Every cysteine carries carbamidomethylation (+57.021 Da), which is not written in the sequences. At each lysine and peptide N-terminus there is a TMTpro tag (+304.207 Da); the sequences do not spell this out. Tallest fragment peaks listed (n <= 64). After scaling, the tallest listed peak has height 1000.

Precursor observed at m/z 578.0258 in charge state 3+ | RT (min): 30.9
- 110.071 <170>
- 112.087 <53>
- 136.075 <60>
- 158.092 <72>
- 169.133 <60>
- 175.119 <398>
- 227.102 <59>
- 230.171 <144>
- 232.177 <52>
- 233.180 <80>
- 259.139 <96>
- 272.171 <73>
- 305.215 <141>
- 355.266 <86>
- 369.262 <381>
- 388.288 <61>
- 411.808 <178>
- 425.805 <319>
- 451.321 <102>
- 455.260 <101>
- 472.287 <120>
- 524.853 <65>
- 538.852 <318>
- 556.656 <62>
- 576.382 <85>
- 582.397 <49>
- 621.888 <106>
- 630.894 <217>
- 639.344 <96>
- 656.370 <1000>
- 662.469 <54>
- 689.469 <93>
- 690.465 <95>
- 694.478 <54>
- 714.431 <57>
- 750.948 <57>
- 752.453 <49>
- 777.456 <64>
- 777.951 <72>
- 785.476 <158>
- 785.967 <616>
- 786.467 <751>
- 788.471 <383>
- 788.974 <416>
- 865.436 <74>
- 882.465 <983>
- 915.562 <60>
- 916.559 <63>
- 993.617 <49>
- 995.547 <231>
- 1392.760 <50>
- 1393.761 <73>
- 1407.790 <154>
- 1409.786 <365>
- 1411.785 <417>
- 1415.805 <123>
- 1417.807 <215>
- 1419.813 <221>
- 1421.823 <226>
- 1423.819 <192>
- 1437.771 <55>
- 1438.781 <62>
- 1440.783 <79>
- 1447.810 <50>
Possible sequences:
1. KIPEPSPVTR (99%)
Formula: C66[13C]14H136N16[15N]4O21 | Theoretical neutral mass: 1731.0540 Da | Precursor mass error: +0.9 ppm | Matched intensity: 41% | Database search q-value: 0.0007 | Protein match: Kinesin-like protein KIF21A (KIF21A, Q7Z4S6) | Protein positions: 1234-1243 | Residues whose order the peaks leave open: P3-E4, P5-S6, P7-T9
Ion assignments:
112.087  imm(R-NH3)
158.092  y1-NH3
175.119  y1
259.139  y2-NH3
305.215  cleaved tag
369.262  b1²⁺
425.805  b2²⁺
455.260  y4-NH3
472.287  y4
538.852  b4²⁺
621.888  b6-H2O²⁺
630.894  b6²⁺
639.344  y6-NH3
656.370  y6
865.436  y8-NH3
882.465  y8
995.547  y9

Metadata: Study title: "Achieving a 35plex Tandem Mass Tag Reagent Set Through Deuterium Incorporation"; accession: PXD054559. The sample was obtained from Homo sapiens. Experimental condition: material: cells. enzyme=trypsin. Ion dissociation was performed by HCD.